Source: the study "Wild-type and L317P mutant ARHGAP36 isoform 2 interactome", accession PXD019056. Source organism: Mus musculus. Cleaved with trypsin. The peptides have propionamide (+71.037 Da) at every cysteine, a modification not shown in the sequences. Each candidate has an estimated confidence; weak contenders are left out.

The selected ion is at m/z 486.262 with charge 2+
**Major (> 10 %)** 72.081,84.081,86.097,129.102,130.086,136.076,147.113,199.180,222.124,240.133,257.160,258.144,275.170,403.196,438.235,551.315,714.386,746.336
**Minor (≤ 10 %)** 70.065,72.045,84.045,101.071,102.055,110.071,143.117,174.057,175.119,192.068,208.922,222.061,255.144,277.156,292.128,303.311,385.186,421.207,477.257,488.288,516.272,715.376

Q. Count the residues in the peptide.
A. Peptide length = 7 residues.

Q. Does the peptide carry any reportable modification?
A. No reportable modification.

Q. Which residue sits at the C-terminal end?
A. K (lysine).

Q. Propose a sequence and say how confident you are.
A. EKYLYQK
ID confidence: 99%
Also possible: nothing close

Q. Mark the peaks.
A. immonium E-18 (84.045); immonium K-17 (84.081); immonium L/I (86.097); immonium Q (101.071); a1 (102.055); y1-18 (129.102); y1-17 (130.086); immonium Y (136.076); y1 (147.113); b2-18 (240.133); y2-18 (257.160); b2 (258.144); y2 (275.170); int(YL) (277.156); int(YQ) (292.128); b3-18 (403.196); b3 (421.207); y3 (438.235); precursor-18^2 (477.257); b4-18 (516.272); y4 (551.315); y5 (714.386)